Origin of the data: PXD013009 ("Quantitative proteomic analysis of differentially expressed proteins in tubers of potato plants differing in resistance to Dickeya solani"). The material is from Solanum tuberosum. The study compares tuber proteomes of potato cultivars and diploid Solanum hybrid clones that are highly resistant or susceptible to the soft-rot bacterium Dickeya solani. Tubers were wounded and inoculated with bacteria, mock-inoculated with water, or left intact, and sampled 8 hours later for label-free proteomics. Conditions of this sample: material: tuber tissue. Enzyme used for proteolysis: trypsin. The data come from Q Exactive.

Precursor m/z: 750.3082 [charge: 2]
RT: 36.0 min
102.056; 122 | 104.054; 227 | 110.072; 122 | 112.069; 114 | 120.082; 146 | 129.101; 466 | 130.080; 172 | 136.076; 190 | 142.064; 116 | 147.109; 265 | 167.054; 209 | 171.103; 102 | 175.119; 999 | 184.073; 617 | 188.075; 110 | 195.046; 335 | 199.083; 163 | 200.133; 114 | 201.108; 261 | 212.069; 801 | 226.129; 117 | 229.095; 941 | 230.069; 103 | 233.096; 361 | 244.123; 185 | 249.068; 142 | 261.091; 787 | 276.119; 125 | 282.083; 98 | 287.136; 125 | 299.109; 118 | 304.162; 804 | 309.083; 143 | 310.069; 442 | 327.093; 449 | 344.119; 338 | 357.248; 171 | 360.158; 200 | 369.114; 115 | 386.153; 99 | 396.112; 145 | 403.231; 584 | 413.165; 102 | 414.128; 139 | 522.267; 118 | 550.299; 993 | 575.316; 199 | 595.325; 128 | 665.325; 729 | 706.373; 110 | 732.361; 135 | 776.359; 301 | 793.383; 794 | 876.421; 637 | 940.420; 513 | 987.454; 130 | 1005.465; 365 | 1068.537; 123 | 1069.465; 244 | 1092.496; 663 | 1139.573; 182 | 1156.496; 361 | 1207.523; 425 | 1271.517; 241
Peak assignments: y1 +R 175.12; y2 +E 304.16; y3 +V 403.23; y4 +F 550.30; y5 +D 665.33; y6 +Q 793.38; y7 +M[+15.9949] 940.42; y8 +E 1069.47; y9 +S 1156.50; y10 +D 1271.52; b2 +NN 229.10; b3 +D 344.12; y2-NH3 287.14; y6-NH3 776.36; y7-CH4SO 876.42; y8-CH4SO 1005.47; y9-CH4SO 1092.50; y10-CH4SO 1207.52; b2-NH3 212.07; b3-NH3 327.09; b4-NH3 414.13; E immonium 102.06; M immonium 104.05; F immonium 120.08
Hits:
  NNDSEM[+15.9949]QDFVER	confident
PTMs: oxidation on M6
Formula: C59H90N18O26S
Monoisotopic mass: 1498.5994 Da
Error: +1.6 ppm
Matched intensity: 60%
Bonds covered: 10 of 11
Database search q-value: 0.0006
Precursor neutral mass: 1498.602 Da
Looks chimeric with: MEVATDEQHTPIK, 2+, precursor 749.87. Ions: b2 261.09; y3 357.25; b3 360.16; y9 1068.54; y10 1139.57